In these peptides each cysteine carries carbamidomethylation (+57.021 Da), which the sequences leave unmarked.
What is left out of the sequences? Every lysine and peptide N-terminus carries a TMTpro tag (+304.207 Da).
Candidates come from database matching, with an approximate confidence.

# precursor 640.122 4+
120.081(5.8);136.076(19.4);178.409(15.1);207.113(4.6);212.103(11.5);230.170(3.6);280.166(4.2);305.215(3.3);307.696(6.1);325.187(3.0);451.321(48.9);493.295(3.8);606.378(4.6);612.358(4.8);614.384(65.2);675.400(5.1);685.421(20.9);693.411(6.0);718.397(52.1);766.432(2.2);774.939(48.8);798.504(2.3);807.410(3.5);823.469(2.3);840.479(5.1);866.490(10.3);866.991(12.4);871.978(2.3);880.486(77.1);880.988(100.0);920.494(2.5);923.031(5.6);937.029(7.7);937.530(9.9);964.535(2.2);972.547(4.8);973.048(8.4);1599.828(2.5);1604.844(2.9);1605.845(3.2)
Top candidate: TSLSFLNRPDLPNLAYK
Chance of being right: 99%
Calculated mass: 2556.4561 Da
From protein: Palmitoyl-protein thioesterase ABHD10, mitochondrial (ABHD10, Q9NUJ1)
Protein positions: 53-69
Order not shown by the fragments: T1-S2, L6-R8, P9-D10
Fragment ions: 120.081: imm(F) | 136.076: imm(Y) | 212.103: int PN | 305.215: whole tag | 307.696: y2(2+) | 325.187: int LPN | 451.321: y1 | 493.295: b2 | 606.378: b3 | 612.358: b8(2+) | 614.384: y2 | 675.400: b4-H2O | 685.421: y3 | 693.411: b4 | 718.397: b10(2+) | 766.432: b11-NH3(2+) | 774.939: b11(2+) | 798.504: y4 | 823.469: b12(2+) | 840.479: b5 | 871.978: b13-NH3(2+) | 880.486: b13(2+) | 880.988: b13(2+) M+1 | 937.029: b14(2+) | 937.530: b14(2+) M+1 | 972.547: b15(2+) | 973.048: b15(2+) M+1

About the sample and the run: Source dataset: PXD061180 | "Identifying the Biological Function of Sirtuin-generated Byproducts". The sample is from Homo sapiens. Sample details: strain: HCT116; material: cell lysate; extract: soluble fraction after 48-58 °C heat gradient; multiplexed treatments: water control, O-acetyl-ADP-ribose, ADP-ribose, nicotinamide, NAD, AMP (1 mM each). The protease here was trypsin. Fragmentation by HCD; spectra measured on Orbitrap Fusion Lumos.